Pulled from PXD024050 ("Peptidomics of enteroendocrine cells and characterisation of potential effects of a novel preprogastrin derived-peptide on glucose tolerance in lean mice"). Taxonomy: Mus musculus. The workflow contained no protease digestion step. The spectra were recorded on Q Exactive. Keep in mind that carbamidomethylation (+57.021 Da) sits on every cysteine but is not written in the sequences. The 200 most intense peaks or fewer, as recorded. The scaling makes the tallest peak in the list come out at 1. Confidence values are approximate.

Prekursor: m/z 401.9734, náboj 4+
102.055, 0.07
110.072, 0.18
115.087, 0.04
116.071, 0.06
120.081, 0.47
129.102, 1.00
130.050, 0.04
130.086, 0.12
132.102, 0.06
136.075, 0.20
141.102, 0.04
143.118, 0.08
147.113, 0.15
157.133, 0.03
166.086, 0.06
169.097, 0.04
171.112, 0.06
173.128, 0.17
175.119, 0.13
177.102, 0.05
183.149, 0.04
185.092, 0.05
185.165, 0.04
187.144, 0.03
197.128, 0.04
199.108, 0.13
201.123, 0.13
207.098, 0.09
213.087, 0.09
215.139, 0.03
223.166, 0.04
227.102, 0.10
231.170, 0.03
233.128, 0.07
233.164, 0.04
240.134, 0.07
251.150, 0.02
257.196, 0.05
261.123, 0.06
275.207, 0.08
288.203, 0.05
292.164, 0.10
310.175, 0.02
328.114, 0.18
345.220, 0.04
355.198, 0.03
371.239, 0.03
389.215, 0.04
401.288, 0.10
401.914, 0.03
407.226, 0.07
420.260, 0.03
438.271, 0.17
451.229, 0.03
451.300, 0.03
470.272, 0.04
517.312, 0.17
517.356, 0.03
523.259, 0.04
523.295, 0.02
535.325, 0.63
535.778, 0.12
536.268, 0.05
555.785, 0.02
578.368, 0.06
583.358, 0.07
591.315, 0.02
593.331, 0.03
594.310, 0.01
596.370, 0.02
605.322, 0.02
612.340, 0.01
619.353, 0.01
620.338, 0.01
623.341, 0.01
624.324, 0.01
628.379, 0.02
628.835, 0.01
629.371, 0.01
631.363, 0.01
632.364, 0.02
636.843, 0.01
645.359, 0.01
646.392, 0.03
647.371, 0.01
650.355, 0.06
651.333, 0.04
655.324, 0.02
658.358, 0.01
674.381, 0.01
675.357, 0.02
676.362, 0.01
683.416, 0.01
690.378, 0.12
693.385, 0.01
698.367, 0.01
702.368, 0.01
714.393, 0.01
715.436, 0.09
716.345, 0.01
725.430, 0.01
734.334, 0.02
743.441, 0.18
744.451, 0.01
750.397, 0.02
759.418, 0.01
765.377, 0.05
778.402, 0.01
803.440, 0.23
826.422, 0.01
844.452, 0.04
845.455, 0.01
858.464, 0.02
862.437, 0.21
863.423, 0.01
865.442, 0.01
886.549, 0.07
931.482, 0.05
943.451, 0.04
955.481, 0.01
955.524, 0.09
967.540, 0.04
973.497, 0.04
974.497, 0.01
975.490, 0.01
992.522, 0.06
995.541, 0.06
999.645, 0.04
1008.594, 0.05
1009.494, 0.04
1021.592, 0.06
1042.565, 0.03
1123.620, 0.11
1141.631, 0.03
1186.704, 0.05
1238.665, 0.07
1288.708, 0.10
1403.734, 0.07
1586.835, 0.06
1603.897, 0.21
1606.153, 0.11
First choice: PEKKLFPDDPYKK 0.99
Mods: none | Formula: C76H117N17O21 | Theoretical neutral mass: 1603.8610 Da | Precursor error: +2.2 ppm | Intensity explained: 47% | Bond coverage: 10 of 12 | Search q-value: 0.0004 | Protein: Glutathione S-transferase omega-1 (Gsto1, O09131) | Protein positions: 98-110 | Organism: Mus musculus | Precursor neutral mass: 1603.864 Da | Order taken from the database: P1-E2, K4-L5
Peak assignments:
ion	m/z
y1	147.11
y2	275.21
y3	438.27
y4	535.33
y5	650.36
y6	765.38
y7	862.44
y8	1009.49
b2	227.10
b3	355.20
b5	596.37
b6	743.44
b8	955.52
b9(2+)	535.78
y1-H2O	129.10
y1-NH3	130.09
y2-H2O	257.20
y3-H2O	420.26
y4-H2O	517.31
b3-H2O(2+)	169.10
b5-H2O	578.37
b6-H2O	725.43
a2	199.11
int. PDD	328.11
int. PYK	389.22
E immonium	102.06
F immonium	120.08
Y immonium	136.08
b6 isotope	744.45